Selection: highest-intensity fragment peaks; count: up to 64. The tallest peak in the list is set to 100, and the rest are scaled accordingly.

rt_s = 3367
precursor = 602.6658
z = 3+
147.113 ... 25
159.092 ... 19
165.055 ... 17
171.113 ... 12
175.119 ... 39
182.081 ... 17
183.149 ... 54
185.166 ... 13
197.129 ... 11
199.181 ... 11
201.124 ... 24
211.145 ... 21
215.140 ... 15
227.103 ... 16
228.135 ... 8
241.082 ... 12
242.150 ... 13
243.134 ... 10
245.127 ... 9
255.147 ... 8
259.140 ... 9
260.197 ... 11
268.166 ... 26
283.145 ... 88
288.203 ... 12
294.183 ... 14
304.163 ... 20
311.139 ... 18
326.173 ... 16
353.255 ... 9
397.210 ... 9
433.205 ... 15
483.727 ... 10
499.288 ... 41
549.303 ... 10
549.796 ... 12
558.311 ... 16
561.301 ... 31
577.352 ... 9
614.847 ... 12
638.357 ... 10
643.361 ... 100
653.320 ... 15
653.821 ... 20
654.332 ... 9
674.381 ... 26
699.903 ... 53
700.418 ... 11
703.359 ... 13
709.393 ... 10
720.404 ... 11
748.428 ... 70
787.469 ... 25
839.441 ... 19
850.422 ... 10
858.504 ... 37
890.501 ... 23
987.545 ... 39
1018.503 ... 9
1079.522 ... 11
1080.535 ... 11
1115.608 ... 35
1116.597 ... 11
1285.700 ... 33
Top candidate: YFPLGLQEALLKEER 99%
Chemical formula: C84H132N20O24
Monoisotopic mass: 1804.9723 Da
Precursor mass error: +1.8 ppm
Matched intensity: 63%
Backbone bonds with an ion: 13 of 14
Neutral mass: 1804.976 Da
Order not fixed by the main ion series: Y1-F2
Explained peaks: {"171.113": "internal LG", "175.119": "y1", "183.149": "internal PL-28", "211.145": "internal PL", "242.150": "internal LQ", "245.127": "internal FP", "268.166": "internal PLG", "283.145": "a2", "304.163": "y2", "311.139": "b2", "433.205": "y3", "499.288": "y13^3+", "549.303": "y9-18^2+", "549.796": "y9-17^2+", "558.311": "y9^2+", "561.301": "y4", "614.847": "y10^2+", "643.361": "y11^2+", "674.381": "y5", "699.903": "y12^2+", "748.428": "y13^2+", "787.469": "y6", "858.504": "y7", "987.545": "y8", "1115.608": "y9", "1285.700": "y11"}

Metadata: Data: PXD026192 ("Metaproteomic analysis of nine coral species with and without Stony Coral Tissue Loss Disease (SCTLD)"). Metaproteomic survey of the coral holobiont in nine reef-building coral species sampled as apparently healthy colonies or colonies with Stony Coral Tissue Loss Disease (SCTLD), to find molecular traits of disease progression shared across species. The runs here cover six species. Sample conditions: organism: Pseudodiploria clivosa; material: coral nubbin (tissue with skeleton). Proteolysis was carried out with trypsin. For these measurements the instrument was Orbitrap Fusion Lumos.